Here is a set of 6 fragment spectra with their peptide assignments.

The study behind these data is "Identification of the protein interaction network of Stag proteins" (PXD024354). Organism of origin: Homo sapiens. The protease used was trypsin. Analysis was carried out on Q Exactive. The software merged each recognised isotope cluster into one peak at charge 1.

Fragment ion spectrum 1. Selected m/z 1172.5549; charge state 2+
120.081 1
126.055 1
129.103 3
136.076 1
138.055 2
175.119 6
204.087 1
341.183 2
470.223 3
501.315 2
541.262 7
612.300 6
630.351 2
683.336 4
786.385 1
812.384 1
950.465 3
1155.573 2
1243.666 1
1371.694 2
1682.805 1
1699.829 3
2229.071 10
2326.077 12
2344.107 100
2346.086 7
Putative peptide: DVTEAEQAEEQARQEEQVVR (confidence 90%)
Explained intensity: 70%
Bonds covered: 8 of 19
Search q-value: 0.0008
Species: Homo sapiens
Fragment matches: y1 +R = 175.119 | y4 +QVV = 501.315 | y5 +E = 630.351 | y11 = 1371.694 | y13^2 +AE = 786.385 | y14 +Q = 1699.829 | y16^2 +AE = 950.465 | y19 +VTE = 2229.071 | y14-NH3 = 1682.805 | parent = 2344.107

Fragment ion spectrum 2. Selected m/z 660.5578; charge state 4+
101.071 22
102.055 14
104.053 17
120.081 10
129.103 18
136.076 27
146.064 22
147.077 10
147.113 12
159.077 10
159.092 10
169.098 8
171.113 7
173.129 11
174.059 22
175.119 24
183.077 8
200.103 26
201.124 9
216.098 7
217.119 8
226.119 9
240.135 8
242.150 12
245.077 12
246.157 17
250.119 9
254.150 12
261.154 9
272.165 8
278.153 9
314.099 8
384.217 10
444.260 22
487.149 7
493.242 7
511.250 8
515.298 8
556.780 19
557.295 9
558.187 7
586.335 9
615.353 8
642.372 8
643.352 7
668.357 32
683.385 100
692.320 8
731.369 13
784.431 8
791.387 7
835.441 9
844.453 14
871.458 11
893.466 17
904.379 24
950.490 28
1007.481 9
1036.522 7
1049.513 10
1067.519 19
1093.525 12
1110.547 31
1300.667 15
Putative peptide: [Acetyl]-MEDSASASLSSAAATGTSTSTPAAPTAR (confidence 90%)
Explained intensity: 34%
Bonds covered: 9 of 27
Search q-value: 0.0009
Species: Homo sapiens
Fragment matches: y1 +R = 175.119 | y2 +A = 246.157 | y4 +PT = 444.260 | y5 +A = 515.298 | y6 +A = 586.335 | y7 +P = 683.385 | y8 +T = 784.431 | y9 +S = 871.458 | b1 +[Acetyl]-M = 174.059 | y14-H2O = 1300.667 | b4-H2O = 487.149 | b5-H2O = 558.187 | a1 = 146.064 | int PAA = 240.135 | Imm-E = 102.055 | Imm-M = 104.053

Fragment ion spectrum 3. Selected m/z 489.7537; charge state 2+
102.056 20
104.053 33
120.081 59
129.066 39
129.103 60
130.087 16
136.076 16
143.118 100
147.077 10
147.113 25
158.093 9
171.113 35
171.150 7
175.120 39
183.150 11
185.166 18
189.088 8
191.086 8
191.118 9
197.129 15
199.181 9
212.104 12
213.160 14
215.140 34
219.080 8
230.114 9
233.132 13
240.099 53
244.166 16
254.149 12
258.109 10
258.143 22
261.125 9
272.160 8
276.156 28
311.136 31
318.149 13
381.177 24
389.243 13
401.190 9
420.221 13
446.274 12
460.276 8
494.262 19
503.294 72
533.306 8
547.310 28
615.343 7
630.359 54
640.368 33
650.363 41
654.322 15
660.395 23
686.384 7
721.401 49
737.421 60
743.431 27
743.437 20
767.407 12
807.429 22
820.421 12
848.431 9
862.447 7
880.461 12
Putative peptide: EQAFGGLTR (confidence 99%)
Explained intensity: 29%
Bonds covered: 5 of 8
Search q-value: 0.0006
Species: Homo sapiens
Fragment matches: y1 +R = 175.120 | y4 +GLT = 446.274 | y5 +G = 503.294 | y6 +F = 650.363 | y7 +A = 721.401 | b2 +EQ = 258.109 | y1-NH3 = 158.093 | b2-H2O = 240.099 | b3-H2O = 311.136 | a1 = 102.056 | a2 = 230.114 | int GLT-H2O = 254.149 | int GLT = 272.160 | Imm-F = 120.081

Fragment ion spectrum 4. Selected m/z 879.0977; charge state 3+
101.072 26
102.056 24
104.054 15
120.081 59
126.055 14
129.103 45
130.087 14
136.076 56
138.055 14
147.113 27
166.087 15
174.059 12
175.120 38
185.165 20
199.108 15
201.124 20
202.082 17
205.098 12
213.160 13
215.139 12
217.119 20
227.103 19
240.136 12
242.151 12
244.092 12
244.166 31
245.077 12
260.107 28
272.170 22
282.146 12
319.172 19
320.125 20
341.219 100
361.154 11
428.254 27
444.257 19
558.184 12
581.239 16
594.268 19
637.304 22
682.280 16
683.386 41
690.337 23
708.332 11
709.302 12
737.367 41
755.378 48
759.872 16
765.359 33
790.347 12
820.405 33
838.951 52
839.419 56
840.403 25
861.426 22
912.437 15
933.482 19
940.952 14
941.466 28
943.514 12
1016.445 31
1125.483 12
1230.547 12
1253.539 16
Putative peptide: MQTPPSLPPC[Carbamidomethyl]PESAGAATTEALSPPK (confidence 90%)
Explained intensity: 33%
Bonds covered: 8 of 25
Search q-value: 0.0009
Fragment matches: y1 +K = 147.113 | y2 +P = 244.166 | y3 +P = 341.219 | y4 +S = 428.254 | y9 = 943.514 | y19^2 = 940.952 | b2 +MQ = 260.107 | b3 +T = 361.154 | b7 = 755.378 | y1-H2O = 129.103 | y1-NH3 = 130.087 | b7-H2O = 737.367 | int PPS = 282.146 | int PPC[Carbamidomethyl]PE = 581.239 | Imm-Q = 101.072 | Imm-E = 102.056 | Imm-M = 104.054

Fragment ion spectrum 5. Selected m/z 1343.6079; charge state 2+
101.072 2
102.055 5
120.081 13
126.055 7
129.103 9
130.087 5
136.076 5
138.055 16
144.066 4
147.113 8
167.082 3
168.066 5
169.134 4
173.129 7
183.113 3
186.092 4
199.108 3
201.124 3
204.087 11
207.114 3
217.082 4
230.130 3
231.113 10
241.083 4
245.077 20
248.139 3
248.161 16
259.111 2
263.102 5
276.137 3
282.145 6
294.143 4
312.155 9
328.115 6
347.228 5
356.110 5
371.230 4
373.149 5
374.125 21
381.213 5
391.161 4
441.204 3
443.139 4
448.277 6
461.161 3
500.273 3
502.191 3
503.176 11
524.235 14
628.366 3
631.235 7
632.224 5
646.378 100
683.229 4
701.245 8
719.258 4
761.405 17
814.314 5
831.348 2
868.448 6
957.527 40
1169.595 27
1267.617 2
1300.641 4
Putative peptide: QFDEESLESFSSMPDPVDPTTVTK (confidence 90%)
Explained intensity: 70%
Bonds covered: 11 of 23
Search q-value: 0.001
Species: Homo sapiens
Fragment matches: y1 +K = 147.113 | y2 +T = 248.161 | y3 +V = 347.228 | y4 +T = 448.277 | y6 +PT = 646.378 | y7 +D = 761.405 | y9 +PV = 957.527 | y11 +PD = 1169.595 | y12 +M = 1300.641 | b2 +QF = 276.137 | b3 +D = 391.161 | y1-H2O = 129.103 | y1-NH3 = 130.087 | y6-H2O = 628.366 | b2-NH3 = 259.111 | b3-H2O = 373.149 | b4-H2O = 502.191 | b4-NH3 = 503.176 | b5-H2O = 631.235 | b5-NH3 = 632.224 | b6-NH3 = 719.258 | b7-H2O = 831.348 | a1 = 101.072 | a2 = 248.139 | int SL-CO = 173.129 | int SL-H2O = 183.113 | int PT = 199.108 | int SL = 201.124 | int ES = 217.082 | int DE = 245.077 | int FD = 263.102 | int DPV = 312.155 | int PTTVT = 500.273 | int PDPVD = 524.235 | Imm-E = 102.055 | Imm-F = 120.081

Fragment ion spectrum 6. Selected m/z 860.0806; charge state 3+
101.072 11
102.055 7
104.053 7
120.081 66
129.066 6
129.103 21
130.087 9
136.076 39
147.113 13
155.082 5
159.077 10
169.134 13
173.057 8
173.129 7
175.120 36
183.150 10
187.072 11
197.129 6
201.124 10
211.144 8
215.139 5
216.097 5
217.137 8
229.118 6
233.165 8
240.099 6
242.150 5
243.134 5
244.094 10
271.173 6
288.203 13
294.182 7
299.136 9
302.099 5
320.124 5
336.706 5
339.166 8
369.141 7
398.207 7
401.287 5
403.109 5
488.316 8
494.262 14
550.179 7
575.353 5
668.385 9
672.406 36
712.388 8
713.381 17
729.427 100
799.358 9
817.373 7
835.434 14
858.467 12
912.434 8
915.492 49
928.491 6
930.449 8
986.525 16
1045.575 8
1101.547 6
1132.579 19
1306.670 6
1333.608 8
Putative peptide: TGGTVSDQALLFGDDDAGEGPSSLIR (confidence 99%)
Explained intensity: 64%
Bonds covered: 15 of 25
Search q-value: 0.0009
Species: Homo sapiens
Fragment matches: y1 +R = 175.120 | y2 +I = 288.203 | y3 +L = 401.287 | y4 +S = 488.316 | y5 +S = 575.353 | y6 +P = 672.406 | y6^2 = 336.706 | y7 +G = 729.427 | y8 +E = 858.467 | y9 +G = 915.492 | y10 +A = 986.525 | y11 +D = 1101.547 | b2 +TG = 159.077 | b3 +G = 216.097 | b9 = 817.373 | b10 +L = 930.449 | y2-NH3 = 271.173 | y7-NH3 = 712.388 | b4-H2O = 299.136 | b5-H2O = 398.207 | b9-H2O = 799.358 | b10-H2O = 912.434 | int AG = 129.066 | int GP = 155.082 | int GD = 173.057 | int TV-CO = 173.129 | int DA = 187.072 | int TV = 201.124 | int DQ = 244.094 | int DDA = 302.099 | int FGD = 320.124 | int GDDD = 403.109 | Imm-Q = 101.072 | Imm-E = 102.055 | Imm-F = 120.081